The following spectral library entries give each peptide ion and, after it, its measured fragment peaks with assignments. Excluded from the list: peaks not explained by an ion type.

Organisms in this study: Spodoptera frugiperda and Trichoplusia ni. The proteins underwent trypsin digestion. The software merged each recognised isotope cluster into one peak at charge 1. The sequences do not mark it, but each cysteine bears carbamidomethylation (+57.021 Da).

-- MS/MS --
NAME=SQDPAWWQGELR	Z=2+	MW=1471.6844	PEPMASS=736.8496
mass/charge int         Annotation
-----------------------------------
141.103     2           PA-28 internal
159.092     5           immonium W
169.097     4           PA internal
175.119     3           y1
185.092     2           DP-28 internal
199.073     2           b2-17
213.088     2           DP internal
216.098     15          b2
244.092     2           QD internal
284.125     6           DPA internal
288.203     6           y2
314.098     7           b3-17
331.125     13          b3
355.177     4           PAW internal
470.207     1           DPAW internal
474.268     10          y4
499.215     4           b5
541.257     1           PAWW internal
584.316     1           y5-18
585.304     1           y5-17
602.327     15          y5
685.296     3           b6
771.383     2           y6-17
788.406     50          y6
974.486     37          y7
1045.523    19          y8
1125.551    2           y9-17
1142.575    100         y9
1240.582    2           y10-17
1257.602    33          y10
Probability: 99%

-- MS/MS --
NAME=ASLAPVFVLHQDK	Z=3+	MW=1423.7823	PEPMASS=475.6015
mass/charge int         Annotation
-----------------------------------
120.081     58          immonium F
129.103     11          y1-18
147.113     14          y1
159.077     8           b2
254.148     25          b3-18
443.747     8           y7^2
640.347     26          y5
739.418     10          y6
886.480     100         y7
985.543     17          y8
1082.605    53          y9
Probability: 99%